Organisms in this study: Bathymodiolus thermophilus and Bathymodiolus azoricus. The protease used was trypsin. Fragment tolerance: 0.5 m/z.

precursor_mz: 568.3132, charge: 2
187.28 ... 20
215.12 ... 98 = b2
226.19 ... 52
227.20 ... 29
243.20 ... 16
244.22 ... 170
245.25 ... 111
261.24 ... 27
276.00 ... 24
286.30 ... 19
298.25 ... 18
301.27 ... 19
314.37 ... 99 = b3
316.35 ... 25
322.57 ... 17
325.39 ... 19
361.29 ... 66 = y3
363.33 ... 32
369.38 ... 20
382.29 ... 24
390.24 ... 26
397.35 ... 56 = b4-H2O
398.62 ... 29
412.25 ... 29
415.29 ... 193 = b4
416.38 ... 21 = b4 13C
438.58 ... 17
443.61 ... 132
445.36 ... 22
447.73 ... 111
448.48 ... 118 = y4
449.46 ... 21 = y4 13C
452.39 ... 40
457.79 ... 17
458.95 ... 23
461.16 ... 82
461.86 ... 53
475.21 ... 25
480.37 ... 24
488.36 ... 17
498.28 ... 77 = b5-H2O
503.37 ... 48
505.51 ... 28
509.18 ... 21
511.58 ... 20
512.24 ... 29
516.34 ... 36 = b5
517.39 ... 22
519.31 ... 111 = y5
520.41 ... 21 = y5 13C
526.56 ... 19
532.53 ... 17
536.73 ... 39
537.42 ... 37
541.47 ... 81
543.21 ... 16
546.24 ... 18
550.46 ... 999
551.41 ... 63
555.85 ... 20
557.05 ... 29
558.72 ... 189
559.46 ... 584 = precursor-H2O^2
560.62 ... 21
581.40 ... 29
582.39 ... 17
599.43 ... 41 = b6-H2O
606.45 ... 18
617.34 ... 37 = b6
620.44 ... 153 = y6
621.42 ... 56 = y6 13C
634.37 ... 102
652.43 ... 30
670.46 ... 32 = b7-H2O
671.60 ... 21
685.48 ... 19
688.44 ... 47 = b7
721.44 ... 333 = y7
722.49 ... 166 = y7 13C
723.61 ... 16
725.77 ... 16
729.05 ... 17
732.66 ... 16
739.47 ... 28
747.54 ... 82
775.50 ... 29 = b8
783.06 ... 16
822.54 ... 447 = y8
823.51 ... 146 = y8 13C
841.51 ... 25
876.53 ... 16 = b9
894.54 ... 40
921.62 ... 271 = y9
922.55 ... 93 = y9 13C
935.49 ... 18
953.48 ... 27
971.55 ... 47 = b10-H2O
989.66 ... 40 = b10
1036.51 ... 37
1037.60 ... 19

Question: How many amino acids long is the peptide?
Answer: It has 11 residues.

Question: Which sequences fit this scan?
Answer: {"VDVTTTASTIK": 0.99}

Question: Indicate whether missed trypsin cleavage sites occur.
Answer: None present.

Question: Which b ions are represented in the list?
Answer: b2, b3, b4, b5, b6, b7, b8, b9 and b10.

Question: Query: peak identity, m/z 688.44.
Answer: Ion: b7. m/z: 688.44. Corresponds to the first 7 residues (VDVTTTA), charge 1+.